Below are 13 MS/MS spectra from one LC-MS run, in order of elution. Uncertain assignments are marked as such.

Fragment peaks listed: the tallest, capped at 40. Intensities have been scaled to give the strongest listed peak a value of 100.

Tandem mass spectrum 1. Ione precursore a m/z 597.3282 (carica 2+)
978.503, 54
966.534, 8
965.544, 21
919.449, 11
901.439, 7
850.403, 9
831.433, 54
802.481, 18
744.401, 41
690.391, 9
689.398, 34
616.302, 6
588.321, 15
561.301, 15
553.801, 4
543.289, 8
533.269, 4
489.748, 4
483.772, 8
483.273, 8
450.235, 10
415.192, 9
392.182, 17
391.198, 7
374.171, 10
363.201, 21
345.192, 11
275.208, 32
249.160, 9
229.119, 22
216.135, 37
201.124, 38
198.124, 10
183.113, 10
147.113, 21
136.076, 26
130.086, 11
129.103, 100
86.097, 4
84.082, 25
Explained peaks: 147.113 is y1, 275.208 is y2, 561.301 is y5, 689.398 is y6, 802.481 is y7, 965.544 is y8, 483.273 is y8++, 229.119 is b2, 392.182 is b3, 919.449 is b8, 129.103 is y1-H2O, 130.086 is y1-NH3, 543.289 is y5-H2O, 374.171 is b3-H2O, 901.439 is b8-H2O, 201.124 is a2, 588.321 is prec-H2O++, 415.192 is internal KNGD, 84.082 is K-NH3 immonium, 86.097 is L/I immonium, 136.076 is Y immonium, 483.772 is y8++ M+1
Peptide call: EVYIKNGDKK, 0.99
Calculated mass: 1192.6452 Da; Bond coverage: 6 of 9; Species: Homo sapiens; Stretches of unproven order: E1-V2, N6-D8

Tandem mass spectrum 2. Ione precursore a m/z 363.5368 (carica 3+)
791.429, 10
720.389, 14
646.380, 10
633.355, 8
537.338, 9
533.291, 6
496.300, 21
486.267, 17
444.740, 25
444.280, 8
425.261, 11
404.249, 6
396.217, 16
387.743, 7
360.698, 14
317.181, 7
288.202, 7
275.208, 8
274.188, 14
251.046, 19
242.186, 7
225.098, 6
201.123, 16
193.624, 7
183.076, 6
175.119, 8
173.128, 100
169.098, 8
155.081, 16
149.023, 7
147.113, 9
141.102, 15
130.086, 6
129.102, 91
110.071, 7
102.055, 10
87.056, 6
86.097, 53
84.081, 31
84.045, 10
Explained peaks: 147.113 is y1, 193.624 is b3++, 129.102 is y1-H2O, 130.086 is y1-NH3, 84.045 is E-H2O immonium, 84.081 is K-NH3 immonium, 102.055 is E immonium
Peptide call: KEKEEAVQK, 0.55

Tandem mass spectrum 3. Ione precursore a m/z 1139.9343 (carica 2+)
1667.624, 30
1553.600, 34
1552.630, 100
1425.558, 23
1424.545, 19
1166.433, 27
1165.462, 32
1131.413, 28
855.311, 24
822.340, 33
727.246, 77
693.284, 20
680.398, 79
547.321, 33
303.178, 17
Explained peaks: 303.178 is y2, 822.340 is y6, 1165.462 is y9, 1424.545 is y11, 1552.630 is y13, 1667.624 is y14, 727.246 is b5, 855.311 is b7, 1131.413 is prec-NH3++, 1425.558 is y11 M+1
Peptide call: KC[Carbamidomethyl]C[Carbamidomethyl]YDGAC[Carbamidomethyl]VNNDETC[Carbamidomethyl]EQR, 0.90
Calculated mass: 2277.8507 Da; Bond coverage: 6 of 17; Species: Homo sapiens; Stretches of unproven order: K1-Y4, G6-A7, C8-V9, N10-D12, E13-E16, Q17-R18

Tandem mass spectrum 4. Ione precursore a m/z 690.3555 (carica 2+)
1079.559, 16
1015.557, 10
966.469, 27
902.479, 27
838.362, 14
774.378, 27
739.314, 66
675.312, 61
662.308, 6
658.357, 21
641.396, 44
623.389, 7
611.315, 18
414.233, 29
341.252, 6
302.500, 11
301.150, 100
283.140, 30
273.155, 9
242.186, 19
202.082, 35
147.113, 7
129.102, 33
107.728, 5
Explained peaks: 147.113 is y1, 739.314 is y6, 966.469 is y8, 1079.559 is y9, 202.082 is b2, 301.150 is b3, 414.233 is b4, 641.396 is b6, 129.102 is y1-H2O, 675.312 is y6-CH4SO, 774.378 is y7-CH4SO, 902.479 is y8-CH4SO, 1015.557 is y9-CH4SO, 283.140 is b3-H2O, 623.389 is b6-H2O, 273.155 is a3, 658.357 is prec-CH4SO++, 242.186 is internal IK, 341.252 is internal VIK
Peptide call: NSVIKVPM[Oxidation]M[Oxidation]NSK, 0.90
Calculated mass: 1378.6949 Da; Bond coverage: 5 of 11; Species: Homo sapiens; Stretches of unproven order: N1-S2, K5-V6, P7-S11

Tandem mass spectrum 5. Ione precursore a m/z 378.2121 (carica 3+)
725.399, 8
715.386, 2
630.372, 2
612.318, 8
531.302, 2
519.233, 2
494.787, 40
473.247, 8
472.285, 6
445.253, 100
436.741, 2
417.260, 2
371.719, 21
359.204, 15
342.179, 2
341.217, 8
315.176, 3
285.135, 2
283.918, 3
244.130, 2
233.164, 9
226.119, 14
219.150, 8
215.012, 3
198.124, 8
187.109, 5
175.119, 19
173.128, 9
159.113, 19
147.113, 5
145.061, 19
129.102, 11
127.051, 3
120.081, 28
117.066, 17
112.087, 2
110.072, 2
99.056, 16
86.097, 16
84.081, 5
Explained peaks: 175.119 is y1, 359.204 is y3, 473.247 is y4, 315.176 is y5++, 371.719 is y6++, 445.253 is y7++, 494.787 is y8++, 145.061 is b2, 244.130 is b3, 342.179 is y3-NH3, 612.318 is y5-NH3, 725.399 is y6-NH3, 436.741 is y7-NH3++, 127.051 is b2-H2O, 226.119 is b3-H2O, 117.066 is a2, 159.113 is internal SV-CO, 187.109 is internal SV, 417.260 is internal FLR, 531.302 is internal FLRN, 86.097 is L/I immonium, 112.087 is R-NH3 immonium, 120.081 is F immonium
Peptide call: GSVFLRNPSR, 0.99
Calculated mass: 1131.6149 Da; Bond coverage: 7 of 9; Stretches of unproven order: G1-S2, P8-S9

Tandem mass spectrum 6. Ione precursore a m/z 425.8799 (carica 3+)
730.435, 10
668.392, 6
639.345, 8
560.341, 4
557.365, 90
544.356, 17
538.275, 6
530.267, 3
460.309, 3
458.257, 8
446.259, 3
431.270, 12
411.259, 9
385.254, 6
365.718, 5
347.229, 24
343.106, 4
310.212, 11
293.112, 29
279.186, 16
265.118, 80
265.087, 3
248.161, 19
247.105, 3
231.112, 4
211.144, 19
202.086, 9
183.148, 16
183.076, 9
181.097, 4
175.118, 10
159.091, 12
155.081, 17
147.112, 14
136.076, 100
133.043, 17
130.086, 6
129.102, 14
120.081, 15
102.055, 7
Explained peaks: 175.118 is y1, 431.270 is y3, 544.356 is y4, 730.435 is y5, 365.718 is y5++, 458.257 is y7++, 538.275 is y8++, 183.076 is b2-H2O, 343.106 is b3-H2O, 102.055 is a1, 133.043 is C(cam) immonium, 159.091 is W immonium
Peptide call: EAC[Carbamidomethyl]NAWLQKR, 0.99
Calculated mass: 1274.6190 Da; Bond coverage: 6 of 9; Species: Homo sapiens; Stretches of unproven order: E1-A2, N4-A5, Q8-K9

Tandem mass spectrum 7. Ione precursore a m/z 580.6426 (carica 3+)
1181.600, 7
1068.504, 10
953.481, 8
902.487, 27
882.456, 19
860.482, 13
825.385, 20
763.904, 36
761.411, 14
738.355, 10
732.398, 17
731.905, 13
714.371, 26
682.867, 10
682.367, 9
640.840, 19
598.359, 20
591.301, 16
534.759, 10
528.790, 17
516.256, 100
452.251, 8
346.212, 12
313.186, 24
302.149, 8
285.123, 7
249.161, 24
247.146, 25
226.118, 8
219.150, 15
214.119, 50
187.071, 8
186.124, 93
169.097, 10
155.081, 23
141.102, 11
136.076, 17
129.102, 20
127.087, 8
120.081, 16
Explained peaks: 738.355 is y7, 825.385 is y8, 953.481 is y9, 1068.504 is y10, 534.759 is y10++, 1181.600 is y11, 591.301 is y11++, 640.840 is y12++, 714.371 is y13++, 763.904 is y14++, 214.119 is b2, 313.186 is b3, 129.102 is y1-H2O, 682.367 is y13-CH4SO++, 731.905 is y14-CH4SO++, 186.124 is a2, 219.150 is internal VF-CO, 247.146 is internal VF, 346.212 is internal VVF, 120.081 is F immonium, 682.867 is y13-CH4SO++ M+1
Peptide call: NVVFVIDKSGSM[Oxidation]SGRK, 0.99
Calculated mass: 1738.9036 Da; Bond coverage: 8 of 15; Species: Homo sapiens; Stretches of unproven order: N1-V2, G10-K16

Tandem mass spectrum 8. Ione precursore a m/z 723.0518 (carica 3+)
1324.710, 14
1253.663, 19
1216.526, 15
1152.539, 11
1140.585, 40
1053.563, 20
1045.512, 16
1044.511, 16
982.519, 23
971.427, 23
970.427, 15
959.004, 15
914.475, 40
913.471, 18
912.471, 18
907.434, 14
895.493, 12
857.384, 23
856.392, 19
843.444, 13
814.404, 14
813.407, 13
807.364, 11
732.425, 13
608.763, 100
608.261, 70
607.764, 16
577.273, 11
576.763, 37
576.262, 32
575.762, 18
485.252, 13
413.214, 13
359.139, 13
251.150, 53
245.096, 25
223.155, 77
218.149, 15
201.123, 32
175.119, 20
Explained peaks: 218.149 is y2, 732.425 is y7, 895.493 is y8, 982.519 is y9, 1053.563 is y10, 1140.585 is y11, 1253.663 is y12, 1324.710 is y13, 959.004 is y19++, 251.150 is b2, 485.252 is b4, 843.444 is b8, 914.475 is b9, 201.123 is y2-NH3, 413.214 is b8-H2O++, 223.155 is a2
Peptide call: HIYAISSAALSASYKADTVAK, 0.99
Calculated mass: 2166.1321 Da; Bond coverage: 10 of 20; Species: Homo sapiens; Stretches of unproven order: H1-I2, Y3-A4, I5-A8, K15-V19, A20-K21

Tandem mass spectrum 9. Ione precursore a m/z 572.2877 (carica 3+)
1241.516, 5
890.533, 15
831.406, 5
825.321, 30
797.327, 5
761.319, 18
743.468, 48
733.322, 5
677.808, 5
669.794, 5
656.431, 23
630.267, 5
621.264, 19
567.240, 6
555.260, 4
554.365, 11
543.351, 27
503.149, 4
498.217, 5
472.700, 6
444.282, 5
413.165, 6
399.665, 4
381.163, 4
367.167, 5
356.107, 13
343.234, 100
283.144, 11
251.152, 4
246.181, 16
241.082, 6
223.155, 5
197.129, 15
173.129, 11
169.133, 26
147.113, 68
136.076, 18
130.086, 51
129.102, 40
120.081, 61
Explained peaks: 147.113 is y1, 246.181 is y2, 343.234 is y3, 543.351 is y5, 656.431 is y6, 743.468 is y7, 890.533 is y8, 241.082 is b2, 356.107 is b3, 503.149 is b4, 825.321 is b7, 413.165 is b7++, 630.267 is b11++, 129.102 is y1-H2O, 130.086 is y1-NH3, 567.240 is b5-CH4SO, 761.319 is b7-CH4SO, 1241.516 is b11-H2O, 621.264 is b11-H2O++, 677.808 is b12-H2O++, 797.327 is a7, 169.133 is internal PV-CO, 197.129 is internal PV, 120.081 is F immonium
Peptide call: [Gln->pyro-Glu]-QEDM[Oxidation]KGHFSISIPVK, 0.99
Calculated mass: 1713.8396 Da; Bond coverage: 11 of 14; Species: Homo sapiens; Stretches of unproven order: Q1-E2, K5-H7

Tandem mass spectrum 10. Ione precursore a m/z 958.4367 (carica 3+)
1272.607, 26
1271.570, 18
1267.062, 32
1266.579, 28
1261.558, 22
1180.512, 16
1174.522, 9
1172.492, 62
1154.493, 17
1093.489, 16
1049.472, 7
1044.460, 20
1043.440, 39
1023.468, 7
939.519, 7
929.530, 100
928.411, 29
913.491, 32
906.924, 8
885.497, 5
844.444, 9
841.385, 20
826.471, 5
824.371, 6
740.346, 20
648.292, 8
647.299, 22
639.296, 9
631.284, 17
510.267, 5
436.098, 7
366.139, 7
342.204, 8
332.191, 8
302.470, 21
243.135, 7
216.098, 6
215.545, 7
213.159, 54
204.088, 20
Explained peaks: 332.191 is y3, 639.296 is y5, 740.346 is y6, 841.385 is y7, 928.411 is y8, 1043.440 is y9, 1172.492 is y10, 1271.570 is y11, 1266.579 is y22++, 213.159 is b2, 342.204 is b3, 824.371 is y7-NH3, 1154.493 is y10-H2O, 906.924 is b16-H2O++, 243.135 is internal LE, 436.098 is internal C[Carbamidomethyl]C[Carbamidomethyl]D
Peptide call: VLEPTLKSLGEC[Carbamidomethyl]C[Carbamidomethyl]DVEDSTTC[Carbamidomethyl]FNAK, 0.90
Calculated mass: 2872.2929 Da; Bond coverage: 10 of 24; Species: Homo sapiens; Stretches of unproven order: V1-L2, P4-D14, C21-F22, N23-K25

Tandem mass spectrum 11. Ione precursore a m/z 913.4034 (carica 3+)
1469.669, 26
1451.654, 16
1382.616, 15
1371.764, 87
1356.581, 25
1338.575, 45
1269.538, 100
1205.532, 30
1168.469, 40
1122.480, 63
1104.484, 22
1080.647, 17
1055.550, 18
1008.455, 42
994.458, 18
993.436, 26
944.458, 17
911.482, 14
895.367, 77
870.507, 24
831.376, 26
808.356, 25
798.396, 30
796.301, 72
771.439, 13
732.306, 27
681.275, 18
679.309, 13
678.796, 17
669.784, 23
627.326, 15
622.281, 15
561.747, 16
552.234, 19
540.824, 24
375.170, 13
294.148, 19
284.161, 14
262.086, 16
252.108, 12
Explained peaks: 294.148 is y2, 552.234 is y4, 681.275 is y5, 796.301 is y6, 895.367 is y7, 1008.455 is y8, 1168.469 is y9, 1382.616 is y11, 679.309 is b7, 808.356 is b8, 993.436 is b10, 1122.480 is b11, 561.747 is b11++, 1269.538 is b12, 1356.581 is b13, 678.796 is b13++, 1469.669 is b14, 732.306 is y6-CH4SO, 831.376 is y7-CH4SO, 944.458 is y8-CH4SO, 1205.532 is y10-CH4SO, 1104.484 is b11-H2O, 1338.575 is b13-H2O, 669.784 is b13-H2O++, 1451.654 is b14-H2O, 262.086 is internal TC[Carbamidomethyl], 375.170 is internal ITC[Carbamidomethyl]
Peptide call: ADVQAHGEGQEFSITC[Carbamidomethyl]LVDEEEM[Oxidation]K, 0.99
Calculated mass: 2737.1847 Da; Bond coverage: 14 of 23; Species: Homo sapiens; Stretches of unproven order: A1-G7, G9-Q10, M23-K24

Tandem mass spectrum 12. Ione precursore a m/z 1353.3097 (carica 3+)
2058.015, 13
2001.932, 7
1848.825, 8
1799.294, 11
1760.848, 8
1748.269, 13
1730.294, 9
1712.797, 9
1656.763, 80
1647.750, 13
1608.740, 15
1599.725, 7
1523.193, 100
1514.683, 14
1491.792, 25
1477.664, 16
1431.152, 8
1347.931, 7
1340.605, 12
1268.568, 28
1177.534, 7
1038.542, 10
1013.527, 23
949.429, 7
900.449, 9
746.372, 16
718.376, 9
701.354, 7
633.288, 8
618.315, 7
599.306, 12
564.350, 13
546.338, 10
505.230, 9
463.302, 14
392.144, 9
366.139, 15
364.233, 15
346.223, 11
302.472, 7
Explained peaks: 1038.542 is y9, 1712.797 is y15, 1268.568 is y22++, 1431.152 is y25++, 1523.193 is y27++, 1656.763 is y30++, 1730.294 is y31++, 599.306 is b5, 746.372 is b6, 900.449 is b8, 1013.527 is b9, 1514.683 is y27-NH3++, 1599.725 is y29-NH3++, 1647.750 is y30-H2O++, 718.376 is a6, 392.144 is internal DEF
Peptide call: LLQDEFPGIPSPLDAAVEC[Carbamidomethyl]HRGEC[Carbamidomethyl]QAEGVLFFQGDR, 0.60

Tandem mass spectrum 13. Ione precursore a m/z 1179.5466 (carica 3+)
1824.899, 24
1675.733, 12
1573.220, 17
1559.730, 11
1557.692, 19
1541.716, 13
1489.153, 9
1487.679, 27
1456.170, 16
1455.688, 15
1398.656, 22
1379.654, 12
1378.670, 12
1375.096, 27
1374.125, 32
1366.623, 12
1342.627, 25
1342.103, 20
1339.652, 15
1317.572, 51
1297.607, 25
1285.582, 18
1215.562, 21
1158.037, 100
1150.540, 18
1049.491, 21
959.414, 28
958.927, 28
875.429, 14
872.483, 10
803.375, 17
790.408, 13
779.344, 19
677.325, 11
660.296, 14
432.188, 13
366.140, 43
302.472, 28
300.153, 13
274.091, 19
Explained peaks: 1557.692 is y12, 779.344 is y12++, 958.927 is y15++, 1158.037 is y19++, 1215.562 is y20++, 1317.572 is y22++, 1374.125 is y23++, 1487.679 is y25++, 677.325 is b7, 790.408 is b8, 1285.582 is y22-CH4SO++, 1455.688 is y25-CH4SO++, 432.188 is b5-H2O, 660.296 is b7-NH3
Peptide call: TAGYGINILGM[Oxidation]DPLSTPFDNEFYNGLC[Carbamidomethyl]NRDR, 0.90
Calculated mass: 3535.6137 Da; Bond coverage: 8 of 30; Species: Homo sapiens; Stretches of unproven order: T1-I6, G10-M11, P13-T16, P17-D19, N20-R31

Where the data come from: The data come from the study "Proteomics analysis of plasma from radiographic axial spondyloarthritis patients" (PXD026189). The sample comes from Homo sapiens. Recorded for this sample: material: depleted plasma; time: baseline; treatment: none (pre-treatment); clinical group: axial spondyloarthritis, non-responder. Proteins were digested with trypsin. MS used: Q Exactive HF.